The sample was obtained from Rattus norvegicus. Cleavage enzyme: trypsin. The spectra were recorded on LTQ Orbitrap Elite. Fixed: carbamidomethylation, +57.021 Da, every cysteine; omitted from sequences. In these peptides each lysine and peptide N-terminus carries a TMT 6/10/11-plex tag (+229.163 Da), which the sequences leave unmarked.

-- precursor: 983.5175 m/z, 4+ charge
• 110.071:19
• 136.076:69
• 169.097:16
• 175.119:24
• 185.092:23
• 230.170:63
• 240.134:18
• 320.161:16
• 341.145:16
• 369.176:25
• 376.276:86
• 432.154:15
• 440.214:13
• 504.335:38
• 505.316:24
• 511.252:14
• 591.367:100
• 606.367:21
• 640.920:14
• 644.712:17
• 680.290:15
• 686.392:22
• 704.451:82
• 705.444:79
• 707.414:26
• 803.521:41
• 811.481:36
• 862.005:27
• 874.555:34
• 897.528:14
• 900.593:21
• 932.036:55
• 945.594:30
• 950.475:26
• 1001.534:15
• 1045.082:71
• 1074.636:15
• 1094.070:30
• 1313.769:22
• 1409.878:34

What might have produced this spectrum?
ALEKPVLAEPDTAS[Phospho]PEPSCSPAAEAAVLSQK
Chance of being right: 98%

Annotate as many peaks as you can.
169.097 [internal-PA]; 185.092 [internal-PS]; 230.170 [intact tag]; 240.134 [internal-PAA]; 369.176 [internal-PAAE]; 376.276 [y1]; 432.154 [internal-PSCS]; 440.214 [internal-PAAEA]; 504.335 [y2]; 511.252 [internal-PAAEAA]; 591.367 [y3]; 640.920 [b8^2+]; 704.451 [y4]; 705.444 [b9^2+]; 803.521 [y5]; 811.481 [b11^2+]; 862.005 [b12^2+]; 874.555 [y6]; 897.528 [b13^2+]; 900.593 [b4]; 932.036 [b14-98^2+]; 945.594 [y7]; 1045.082 [b16-98^2+]; 1074.636 [y8]; 1094.070 [b16^2+]; 1313.769 [y11]; 1409.878 [b9]